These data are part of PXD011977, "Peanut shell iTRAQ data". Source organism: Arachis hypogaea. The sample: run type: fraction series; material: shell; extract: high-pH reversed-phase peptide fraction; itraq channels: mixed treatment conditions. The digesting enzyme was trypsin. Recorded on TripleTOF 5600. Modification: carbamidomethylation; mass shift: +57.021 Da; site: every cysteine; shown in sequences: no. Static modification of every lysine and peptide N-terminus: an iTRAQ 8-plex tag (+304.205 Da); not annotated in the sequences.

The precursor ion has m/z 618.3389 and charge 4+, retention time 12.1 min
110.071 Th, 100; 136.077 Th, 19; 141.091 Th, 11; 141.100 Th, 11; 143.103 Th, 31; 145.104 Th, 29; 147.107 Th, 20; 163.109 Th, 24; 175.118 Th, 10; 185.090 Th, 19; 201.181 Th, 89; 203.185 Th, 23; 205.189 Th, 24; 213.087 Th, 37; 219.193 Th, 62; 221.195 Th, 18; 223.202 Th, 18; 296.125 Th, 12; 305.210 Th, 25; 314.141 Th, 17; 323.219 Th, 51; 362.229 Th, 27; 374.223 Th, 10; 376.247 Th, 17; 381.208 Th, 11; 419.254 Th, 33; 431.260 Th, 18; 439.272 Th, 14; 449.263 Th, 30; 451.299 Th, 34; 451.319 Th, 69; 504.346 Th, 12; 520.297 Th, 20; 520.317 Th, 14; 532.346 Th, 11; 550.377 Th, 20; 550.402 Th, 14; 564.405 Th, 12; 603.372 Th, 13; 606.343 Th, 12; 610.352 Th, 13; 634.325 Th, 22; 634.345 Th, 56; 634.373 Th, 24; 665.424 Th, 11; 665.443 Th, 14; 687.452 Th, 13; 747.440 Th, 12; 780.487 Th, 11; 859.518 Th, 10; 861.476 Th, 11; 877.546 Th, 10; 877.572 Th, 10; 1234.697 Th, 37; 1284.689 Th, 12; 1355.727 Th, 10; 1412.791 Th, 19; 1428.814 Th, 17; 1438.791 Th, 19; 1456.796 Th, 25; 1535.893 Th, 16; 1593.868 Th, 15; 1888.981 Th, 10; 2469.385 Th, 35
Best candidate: NIAIGRPEEATHPDTLK, 99%
Mods: only the fixed ones | Chemical formula: C94[13C]14H180N30[15N]2O33 | Calculated monoisotopic mass: 2469.3801 Da | Precursor mass error: -21.7 ppm | Explained intensity: 34% | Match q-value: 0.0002 | Observed mass: 2469.326 Da | Stretches of unproven order: I4-E9
Peak assignments:
- imm. H, 110.071
- cleaved tag, 305.210
- b1, 419.254
- y5^2, 439.272
- y1, 451.319
- a2, 504.346
- b2, 532.346
- y2, 564.405
- b3, 603.372
- b9-NH3^2, 634.345
- y3, 665.443
- y4, 780.487
- y5-H2O, 859.518
- y5, 877.546
- b9, 1284.689
- b10, 1355.727
- a11, 1428.814
- b11-H2O, 1438.791
- b11, 1456.796
- b12, 1593.868
- b15-H2O, 1888.981